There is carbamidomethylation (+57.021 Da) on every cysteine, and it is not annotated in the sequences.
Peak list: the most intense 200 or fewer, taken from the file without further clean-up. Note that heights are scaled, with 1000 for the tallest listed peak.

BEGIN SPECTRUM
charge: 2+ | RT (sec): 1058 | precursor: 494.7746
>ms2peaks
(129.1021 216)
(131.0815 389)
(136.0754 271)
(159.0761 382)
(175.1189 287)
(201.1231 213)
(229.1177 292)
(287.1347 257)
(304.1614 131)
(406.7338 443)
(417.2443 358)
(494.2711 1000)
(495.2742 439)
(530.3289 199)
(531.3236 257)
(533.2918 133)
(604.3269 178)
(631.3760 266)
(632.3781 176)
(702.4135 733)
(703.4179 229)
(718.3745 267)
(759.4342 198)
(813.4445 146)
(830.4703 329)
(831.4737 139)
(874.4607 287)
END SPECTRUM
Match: SAQATLLER
Reliability: high, 99%
Calculated mass: 987.5349 Da | Precursor error: -0.3 ppm | Explained intensity: 54% | Backbone bonds with an ion: 7 of 8 | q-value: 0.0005 | Order not shown by the fragments: S1-A2
Ion assignments: {"175.1189": "y1 +R", "304.1614": "y2 +E", "417.2443": "y3 +L", "530.3289": "y4 +L", "631.3760": "y5 +T", "702.4135": "y6 +A", "830.4703": "y7 +Q", "159.0761": "b2 +SA", "287.1347": "b3 +Q", "813.4445": "y7-NH3", "406.7338": "y7-H2O^2", "131.0815": "a2", "632.3781": "y5 isotope", "703.4179": "y6 isotope", "831.4737": "y7 isotope"}

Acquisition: Recorded for this sample: material: biological traces on historical clothing; extract: SDS-PAGE single band, trypsin digest. Proteolysis: trypsin. The spectra were recorded on Orbitrap Astral.